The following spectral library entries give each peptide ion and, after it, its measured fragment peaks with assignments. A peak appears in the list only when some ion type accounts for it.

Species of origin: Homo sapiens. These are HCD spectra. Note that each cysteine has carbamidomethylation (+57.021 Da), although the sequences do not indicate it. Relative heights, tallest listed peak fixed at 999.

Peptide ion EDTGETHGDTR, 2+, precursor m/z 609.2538
102.055 40 a1
110.072 80 imm(H)
159.076 53 int. TG
175.119 63 y1
187.071 52 int. GE
217.082 61 a2
227.066 86 b2-H2O
245.076 94 b2
259.140 21 y2-NH3
276.167 999 y2
288.119 53 int. TGE
293.140 60 y5²⁺
328.114 57 b3-H2O
343.664 67 y6²⁺
385.135 36 b4-H2O
411.161 38 int. THGD
436.696 46 y8²⁺
437.196 49 y8²⁺ M+1
448.215 157 y4
487.220 136 y9²⁺
544.733 22 y10²⁺
585.274 201 y5
600.251 106 p-H2O²⁺
615.222 17 b6-H2O
686.321 219 y6
815.364 55 y7
872.386 135 y8
924.334 79 b9-H2O
942.335 101 b9
973.435 89 y9
Estimated confidence: secure